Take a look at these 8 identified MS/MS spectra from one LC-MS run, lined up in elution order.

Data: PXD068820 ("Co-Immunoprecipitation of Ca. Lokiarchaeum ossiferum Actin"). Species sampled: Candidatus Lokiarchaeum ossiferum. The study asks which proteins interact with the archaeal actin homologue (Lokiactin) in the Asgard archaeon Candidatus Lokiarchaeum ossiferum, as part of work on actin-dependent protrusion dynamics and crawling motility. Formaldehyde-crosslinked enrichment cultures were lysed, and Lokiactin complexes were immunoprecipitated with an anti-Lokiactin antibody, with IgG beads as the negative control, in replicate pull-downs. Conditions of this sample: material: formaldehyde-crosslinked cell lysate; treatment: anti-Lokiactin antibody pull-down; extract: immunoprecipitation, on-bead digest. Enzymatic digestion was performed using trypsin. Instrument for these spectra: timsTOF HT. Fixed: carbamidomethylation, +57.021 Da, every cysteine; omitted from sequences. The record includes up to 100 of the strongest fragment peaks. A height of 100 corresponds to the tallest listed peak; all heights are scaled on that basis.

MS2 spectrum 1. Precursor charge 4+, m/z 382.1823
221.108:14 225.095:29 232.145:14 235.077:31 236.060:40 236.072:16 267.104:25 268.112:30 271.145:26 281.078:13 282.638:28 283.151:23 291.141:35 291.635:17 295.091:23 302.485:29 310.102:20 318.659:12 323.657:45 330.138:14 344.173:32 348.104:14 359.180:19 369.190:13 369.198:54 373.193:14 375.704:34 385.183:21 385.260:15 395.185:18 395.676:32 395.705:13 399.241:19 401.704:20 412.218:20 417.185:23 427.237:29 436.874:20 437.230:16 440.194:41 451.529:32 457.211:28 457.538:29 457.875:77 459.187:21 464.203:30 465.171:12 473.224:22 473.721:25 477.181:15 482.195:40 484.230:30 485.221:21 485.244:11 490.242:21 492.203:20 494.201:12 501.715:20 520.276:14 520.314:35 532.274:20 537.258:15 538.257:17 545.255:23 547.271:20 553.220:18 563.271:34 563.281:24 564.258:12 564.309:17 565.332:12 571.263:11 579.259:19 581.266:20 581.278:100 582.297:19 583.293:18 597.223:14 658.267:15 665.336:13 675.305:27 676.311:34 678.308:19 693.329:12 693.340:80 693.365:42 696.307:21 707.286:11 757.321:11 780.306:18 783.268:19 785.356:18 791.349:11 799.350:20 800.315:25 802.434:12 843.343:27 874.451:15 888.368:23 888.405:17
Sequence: GVNRHEHDPDHGR
Probability correct: 0.99
Backbone bonds with an ion: 10 of 12
From protein: beta-galactosidase (NEF87_002912, A0ABY6HW91)
Residues the ladder does not order: G1-V2, H11-G12
Fragment ions:
b3 271.145
y5^2 291.141
y3 369.198
y7^2 417.185
b4 427.237
y11^3 457.211
int HDPD 465.171
b8^2 473.224
y4 484.230
int NRHE 537.258
b5-NH3 547.271
y5-H2O 563.271
y5-NH3 564.258
b5 564.309
b10^2 579.259
y5 581.278
b12^2 676.311
y6-H2O 678.308
b6 693.340
y6 696.307

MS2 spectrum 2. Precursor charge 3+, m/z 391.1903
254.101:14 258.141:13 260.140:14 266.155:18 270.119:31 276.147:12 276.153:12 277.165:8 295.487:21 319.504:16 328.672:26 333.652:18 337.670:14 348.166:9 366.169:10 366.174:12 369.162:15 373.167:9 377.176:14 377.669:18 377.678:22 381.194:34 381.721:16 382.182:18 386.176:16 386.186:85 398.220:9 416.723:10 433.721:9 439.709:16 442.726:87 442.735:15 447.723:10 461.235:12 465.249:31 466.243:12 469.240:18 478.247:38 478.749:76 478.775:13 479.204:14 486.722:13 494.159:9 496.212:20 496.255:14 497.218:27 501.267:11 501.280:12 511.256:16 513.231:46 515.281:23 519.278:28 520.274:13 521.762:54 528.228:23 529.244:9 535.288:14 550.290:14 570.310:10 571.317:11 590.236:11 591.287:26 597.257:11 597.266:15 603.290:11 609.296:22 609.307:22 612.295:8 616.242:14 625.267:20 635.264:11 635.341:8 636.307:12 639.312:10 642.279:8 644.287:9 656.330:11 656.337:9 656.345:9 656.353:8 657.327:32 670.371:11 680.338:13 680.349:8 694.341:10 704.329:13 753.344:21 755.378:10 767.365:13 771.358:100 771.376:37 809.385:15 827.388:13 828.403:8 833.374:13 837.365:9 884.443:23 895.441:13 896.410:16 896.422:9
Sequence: ESAIDHKDEK
Probability correct: 0.99
Backbone bonds with an ion: 8 of 9
From protein: Chromosome partition protein Smc (NEF87_002810, A0ABY6HSP0)
Residues the ladder does not order: K7-D8
Fragment ions:
y2-H2O 258.141
y4^2 260.140
y2 276.153
y7^3 295.487
y5^2 328.672
int IDH 366.174
y3-H2O 373.167
y6-H2O^2 377.176
y6-NH3^2 377.669
y6^2 386.186
y7-H2O^2 433.721
b8-H2O^2 439.709
y7^2 442.726
y8-H2O^2 469.240
y8^2 478.247
int DHKD 496.212
y4-H2O 501.267
b9^2 513.231
y4 519.278
y9^2 521.762
y5-NH3 639.312
y5 656.337
y6-H2O 753.344
y6 771.358
y7 884.443
b8 896.410

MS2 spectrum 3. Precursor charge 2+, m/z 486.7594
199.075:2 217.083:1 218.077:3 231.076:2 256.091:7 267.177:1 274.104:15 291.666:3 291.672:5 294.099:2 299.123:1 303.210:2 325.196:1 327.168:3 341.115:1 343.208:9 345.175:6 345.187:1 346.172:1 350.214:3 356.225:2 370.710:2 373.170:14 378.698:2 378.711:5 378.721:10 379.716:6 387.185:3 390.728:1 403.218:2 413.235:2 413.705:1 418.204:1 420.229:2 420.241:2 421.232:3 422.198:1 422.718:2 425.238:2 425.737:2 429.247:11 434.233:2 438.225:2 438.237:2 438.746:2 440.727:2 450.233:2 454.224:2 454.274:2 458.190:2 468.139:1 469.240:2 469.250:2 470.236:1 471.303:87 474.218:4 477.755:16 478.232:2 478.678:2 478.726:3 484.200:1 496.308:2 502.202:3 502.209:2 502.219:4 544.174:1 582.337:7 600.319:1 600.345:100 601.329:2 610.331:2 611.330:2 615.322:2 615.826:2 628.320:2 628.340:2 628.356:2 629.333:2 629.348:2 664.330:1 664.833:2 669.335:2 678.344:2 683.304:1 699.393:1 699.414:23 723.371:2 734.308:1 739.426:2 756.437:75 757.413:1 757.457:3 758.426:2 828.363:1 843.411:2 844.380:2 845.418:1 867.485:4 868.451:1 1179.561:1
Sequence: DTGVEPARK
Probability correct: 0.99
Backbone bonds with an ion: 7 of 8
From protein: Ketoisovalerate oxidoreductase subunit VorA (NEF87_002421, A0ABY6HRK0)
Residues the ladder does not order: P6-A7
Fragment ions:
b2-H2O 199.075
b2 217.083
b3-H2O 256.091
b3 274.104
y5-H2O^2 291.672
y2 303.210
int PAR 325.196
a4 345.175
y6^2 350.214
b4 373.170
y7^2 378.721
int TGVE 387.185
b8^2 413.705
y8-H2O^2 420.241
y8^2 429.247
y4-NH3 454.274
y4 471.303
a5 474.218
precursor-H2O^2 477.755
b5-H2O 484.200
b5 502.219
y5-H2O 582.337
y5 600.345
y6 699.414
y7 756.437

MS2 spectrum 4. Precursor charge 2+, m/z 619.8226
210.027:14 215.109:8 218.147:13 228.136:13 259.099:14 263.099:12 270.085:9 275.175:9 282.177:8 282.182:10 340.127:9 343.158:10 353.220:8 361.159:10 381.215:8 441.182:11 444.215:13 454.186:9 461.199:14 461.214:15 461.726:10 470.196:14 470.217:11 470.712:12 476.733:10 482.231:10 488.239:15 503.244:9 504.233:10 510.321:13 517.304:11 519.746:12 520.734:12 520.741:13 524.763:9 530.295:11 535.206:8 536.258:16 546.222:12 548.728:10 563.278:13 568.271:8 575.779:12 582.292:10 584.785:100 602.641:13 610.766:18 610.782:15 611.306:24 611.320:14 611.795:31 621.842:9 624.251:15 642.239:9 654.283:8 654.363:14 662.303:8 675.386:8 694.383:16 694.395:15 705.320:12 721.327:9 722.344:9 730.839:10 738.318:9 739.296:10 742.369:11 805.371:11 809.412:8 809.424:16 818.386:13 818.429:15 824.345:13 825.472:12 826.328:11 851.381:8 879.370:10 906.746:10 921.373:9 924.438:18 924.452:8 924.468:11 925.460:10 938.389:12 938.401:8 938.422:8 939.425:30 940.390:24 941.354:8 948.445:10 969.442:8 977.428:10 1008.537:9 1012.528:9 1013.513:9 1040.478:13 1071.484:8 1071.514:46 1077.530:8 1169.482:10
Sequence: LNDELHELQK
Probability correct: 0.90
Backbone bonds with an ion: 7 of 9
From protein: Mucoidy inhibitor MuiA family protein (NEF87_001329, A0ABY6HRD9)
Residues the ladder does not order: E4-L5, Q9-K10
Fragment ions:
b2 228.136
y2 275.175
b3 343.158
b4-H2O 454.186
y4 517.304
y9^2 563.278
b5-NH3 568.271
precursor-NH3^2 611.306
y5 654.363
b6-NH3 705.320
b6 722.344
b7 851.381

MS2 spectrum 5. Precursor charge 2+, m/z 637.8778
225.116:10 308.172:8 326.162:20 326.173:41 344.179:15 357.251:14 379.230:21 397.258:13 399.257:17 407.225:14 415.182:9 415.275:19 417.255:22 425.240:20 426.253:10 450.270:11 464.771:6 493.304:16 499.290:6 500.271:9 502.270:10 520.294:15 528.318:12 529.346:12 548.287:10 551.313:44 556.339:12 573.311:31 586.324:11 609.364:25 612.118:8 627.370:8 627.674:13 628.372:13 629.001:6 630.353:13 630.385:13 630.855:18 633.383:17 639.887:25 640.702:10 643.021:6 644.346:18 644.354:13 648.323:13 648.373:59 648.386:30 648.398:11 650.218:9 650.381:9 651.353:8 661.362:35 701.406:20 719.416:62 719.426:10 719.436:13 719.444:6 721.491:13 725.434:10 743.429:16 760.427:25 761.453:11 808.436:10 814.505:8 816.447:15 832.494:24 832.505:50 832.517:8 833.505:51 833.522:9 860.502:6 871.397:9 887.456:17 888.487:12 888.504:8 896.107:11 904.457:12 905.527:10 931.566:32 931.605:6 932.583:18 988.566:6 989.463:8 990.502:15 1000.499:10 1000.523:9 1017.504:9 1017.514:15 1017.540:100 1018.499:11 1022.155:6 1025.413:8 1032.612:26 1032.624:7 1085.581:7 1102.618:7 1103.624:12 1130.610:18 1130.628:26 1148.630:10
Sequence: EITVIAPPGHLK
Probability correct: 0.99
Backbone bonds with an ion: 6 of 11
From protein: FAD-dependent thymidylate synthase (NEF87_001658, A0ABY6HPC4)
Residues the ladder does not order: E1-I2, P7-G9, H10-K12
Fragment ions:
b3-H2O 326.173
b3 344.179
y3 397.258
b4-H2O 425.240
b5 556.339
b6-H2O 609.364
b6 627.370
y6 648.386
y7 719.416
y8 832.505
y8 M+1 833.505
b9-H2O 860.502
y9 931.566
y10 1032.624

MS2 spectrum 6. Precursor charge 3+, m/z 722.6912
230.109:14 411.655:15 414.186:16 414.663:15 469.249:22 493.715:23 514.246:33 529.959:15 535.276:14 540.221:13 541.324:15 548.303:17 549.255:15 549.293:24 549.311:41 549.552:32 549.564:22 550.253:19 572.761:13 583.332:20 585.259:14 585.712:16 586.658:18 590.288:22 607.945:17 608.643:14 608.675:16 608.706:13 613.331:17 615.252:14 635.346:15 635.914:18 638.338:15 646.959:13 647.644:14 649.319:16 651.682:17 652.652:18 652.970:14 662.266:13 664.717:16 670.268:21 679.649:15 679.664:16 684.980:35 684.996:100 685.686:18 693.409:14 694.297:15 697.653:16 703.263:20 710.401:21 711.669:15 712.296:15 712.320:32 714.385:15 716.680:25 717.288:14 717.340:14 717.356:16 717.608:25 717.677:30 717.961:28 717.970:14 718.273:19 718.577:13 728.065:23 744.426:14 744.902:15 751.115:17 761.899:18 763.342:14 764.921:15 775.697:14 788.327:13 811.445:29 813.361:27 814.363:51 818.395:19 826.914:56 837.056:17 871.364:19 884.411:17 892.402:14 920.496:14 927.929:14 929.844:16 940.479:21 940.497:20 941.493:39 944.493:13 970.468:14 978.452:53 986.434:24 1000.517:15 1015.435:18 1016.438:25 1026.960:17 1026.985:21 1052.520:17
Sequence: LPTSDPMENLQETQIHQGK
Probability correct: 0.99
Backbone bonds with an ion: 10 of 18
From protein: Zinc-ribbon domain-containing protein (NEF87_000664, A0ABY6HLJ1)
Residues the ladder does not order: P6-E8, N9-Q11, Q14-I15, H16-K19
Fragment ions:
y4 469.249
b5 514.246
y6 710.401
precursor-H2O^3 716.680
y7 811.445
y14-NH3^2 818.395
y14^2 826.914
b8 871.364
y15^2 884.411
y16^2 927.929
y8 940.479
y17^2 978.452
y18^2 1026.985

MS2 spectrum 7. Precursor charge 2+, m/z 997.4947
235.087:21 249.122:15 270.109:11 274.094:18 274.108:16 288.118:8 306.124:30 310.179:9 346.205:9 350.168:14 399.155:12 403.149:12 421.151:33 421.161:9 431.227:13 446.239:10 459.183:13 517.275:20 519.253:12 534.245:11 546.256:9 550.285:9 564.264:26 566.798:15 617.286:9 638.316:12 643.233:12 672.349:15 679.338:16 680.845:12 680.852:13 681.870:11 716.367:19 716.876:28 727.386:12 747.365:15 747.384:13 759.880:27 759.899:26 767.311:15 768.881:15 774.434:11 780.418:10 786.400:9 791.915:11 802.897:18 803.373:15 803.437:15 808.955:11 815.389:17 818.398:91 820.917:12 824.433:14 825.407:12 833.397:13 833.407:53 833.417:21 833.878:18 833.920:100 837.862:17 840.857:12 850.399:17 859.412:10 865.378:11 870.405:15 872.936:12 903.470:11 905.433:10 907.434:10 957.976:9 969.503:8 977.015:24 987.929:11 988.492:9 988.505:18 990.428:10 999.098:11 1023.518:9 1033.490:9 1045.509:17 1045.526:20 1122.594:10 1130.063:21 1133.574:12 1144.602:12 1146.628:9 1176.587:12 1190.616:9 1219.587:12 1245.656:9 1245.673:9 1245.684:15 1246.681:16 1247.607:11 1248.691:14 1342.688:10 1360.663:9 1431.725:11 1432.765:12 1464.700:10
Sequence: ASELYAQSVNIATEAGNQK
Probability correct: 0.90
Backbone bonds with an ion: 8 of 18
From protein: Tetratricopeptide repeat protein (NEF87_002794, A0ABY6HSM3)
Residues the ladder does not order: A1-E3, L4-Y5, A6-S8, N10-I11, T13-E14, G16-K19
Fragment ions:
b3-H2O 270.109
b3 288.118
y4 446.239
y5 517.275
b5-H2O 546.256
b5 564.264
b6-H2O 617.286
y7 747.365
y8 818.398
b8 850.399
precursor-H2O^2 988.492
b10-H2O 1045.509
y10 1045.526
y11 1144.602
b11 1176.587
b12 1247.607

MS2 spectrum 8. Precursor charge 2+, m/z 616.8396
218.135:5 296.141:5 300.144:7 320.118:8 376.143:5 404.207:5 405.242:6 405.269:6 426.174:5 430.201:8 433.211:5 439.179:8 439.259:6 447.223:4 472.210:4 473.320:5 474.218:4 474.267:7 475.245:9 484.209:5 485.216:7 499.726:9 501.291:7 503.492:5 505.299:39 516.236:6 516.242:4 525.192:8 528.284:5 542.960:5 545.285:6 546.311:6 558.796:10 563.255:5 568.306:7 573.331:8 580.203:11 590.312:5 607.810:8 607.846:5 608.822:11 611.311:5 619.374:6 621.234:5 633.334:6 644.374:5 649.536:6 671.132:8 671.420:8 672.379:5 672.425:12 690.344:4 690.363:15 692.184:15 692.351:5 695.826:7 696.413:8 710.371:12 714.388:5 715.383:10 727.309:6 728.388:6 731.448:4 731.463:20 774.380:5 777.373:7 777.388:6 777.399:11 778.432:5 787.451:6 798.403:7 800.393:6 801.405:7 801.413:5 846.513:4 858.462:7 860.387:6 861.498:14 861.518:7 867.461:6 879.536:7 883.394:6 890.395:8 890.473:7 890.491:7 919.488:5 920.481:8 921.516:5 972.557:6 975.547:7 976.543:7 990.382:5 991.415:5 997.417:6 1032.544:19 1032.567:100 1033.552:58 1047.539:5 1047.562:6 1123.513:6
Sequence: SIGDELITVSAK
Probability correct: 0.90
Backbone bonds with an ion: 5 of 11
From protein: PA14 domain-containing protein (NEF87_001534, A0ABY6HP10)
Residues the ladder does not order: D4-E5, T8-K12
Fragment ions:
b5-H2O 484.209
y5 505.299
y11^2 573.331
precursor-H2O^2 607.846
b7-H2O 710.371
b7 728.388
y7 731.463
y9 975.547
y9 M+1 976.543
y10 1032.567